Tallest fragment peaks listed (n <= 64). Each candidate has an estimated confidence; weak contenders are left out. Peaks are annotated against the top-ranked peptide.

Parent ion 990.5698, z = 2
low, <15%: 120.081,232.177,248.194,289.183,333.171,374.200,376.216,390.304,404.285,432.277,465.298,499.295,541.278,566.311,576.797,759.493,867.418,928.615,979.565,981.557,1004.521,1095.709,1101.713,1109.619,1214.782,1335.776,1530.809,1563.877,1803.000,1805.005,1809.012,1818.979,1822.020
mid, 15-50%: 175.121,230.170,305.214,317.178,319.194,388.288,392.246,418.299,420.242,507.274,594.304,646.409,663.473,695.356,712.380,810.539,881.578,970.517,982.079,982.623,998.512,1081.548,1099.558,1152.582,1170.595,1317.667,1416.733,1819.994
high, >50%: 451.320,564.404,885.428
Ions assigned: y1+ +K(+304.21) 451.320; y2+ +L 564.404; y3+ +V 663.473; y4+ +F 810.539; y5+ +A 881.578; y6+ +T 982.623; y7+ +L 1095.709; b1+ +(+304.21)-D 420.242; b2+ +S 507.274; b3+ +S 594.304; b4+ +T 695.356; b5+ +W(+3.99) 885.428; b6+ +L 998.512; b7+ +T 1099.558; b8+ +A 1170.595; b9+ +F 1317.667; b10+ +V 1416.733; b5-H2O+ 867.418; b7-H2O+ 1081.548; b8-H2O+ 1152.582; a1+ 392.246; a3+ 566.311; a6+ 970.517; precursor-H2O++ 981.557; imm(F) 120.081; intact tag 305.214
Proposed peptide: (+304.21)-DSSTW(+3.99)LTAFVLK(+304.21) 0.90
Modifications: a TMTpro tag on the N-terminus, oxidation to kynurenine on W5 and a TMTpro tag on K12 | Monoisotopic mass: 1979.1225 Da | Mass error: +1.3 ppm | Matched intensity: 58% | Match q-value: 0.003 | Residues the ladder does not order: none

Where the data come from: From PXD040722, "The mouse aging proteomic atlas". The sample derives from Mus musculus. The sample was digested using trypsin. Instrument used: Orbitrap Fusion Lumos.